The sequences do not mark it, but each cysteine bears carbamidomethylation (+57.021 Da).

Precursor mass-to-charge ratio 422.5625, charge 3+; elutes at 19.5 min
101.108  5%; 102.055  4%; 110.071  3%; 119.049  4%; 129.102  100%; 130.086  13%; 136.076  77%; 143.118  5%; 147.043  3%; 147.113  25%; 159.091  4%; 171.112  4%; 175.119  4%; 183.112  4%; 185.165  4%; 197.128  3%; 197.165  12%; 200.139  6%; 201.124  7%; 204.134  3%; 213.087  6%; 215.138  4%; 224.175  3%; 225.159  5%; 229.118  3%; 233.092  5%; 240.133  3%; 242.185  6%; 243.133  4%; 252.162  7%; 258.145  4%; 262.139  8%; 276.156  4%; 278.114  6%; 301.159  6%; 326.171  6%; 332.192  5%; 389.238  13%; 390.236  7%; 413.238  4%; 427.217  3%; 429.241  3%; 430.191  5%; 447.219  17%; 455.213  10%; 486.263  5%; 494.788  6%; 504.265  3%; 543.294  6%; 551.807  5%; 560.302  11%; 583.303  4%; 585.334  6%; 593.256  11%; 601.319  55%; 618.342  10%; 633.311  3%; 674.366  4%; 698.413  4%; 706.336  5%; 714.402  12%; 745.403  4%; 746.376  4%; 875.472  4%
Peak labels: immonium K at 101.108, immonium E at 102.055, y_1-H2O at 129.102, y_1-NH3 at 130.086, immonium Y at 136.076, y_1 at 147.113, y_4++ at 252.162, y_2 at 262.139, b_2 at 278.114, y_5-NH3++ at 301.159, y_3 at 390.236, y_7-H2O++ at 429.241, y_8++ at 494.788, y_9-NH3++ at 543.294, y_9++ at 551.807, y_5-NH3 at 601.319, y_5 at 618.342, y_7 at 875.472
Interpretation: YNLEKDLKDK [99%]
Modifications: none
Chemical formula: C56H92N14O19
Calculated monoisotopic mass: 1264.6663 Da
Mass error: -0.5 ppm
Share of listed intensity explained: 58%
Bonds covered: 8 of 9
Species: Homo sapiens

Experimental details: Organism: Homo sapiens. Recorded for this sample: material: ejaculated spermatozoa. The proteins had been digested by trypsin. Fragmentation | HCD.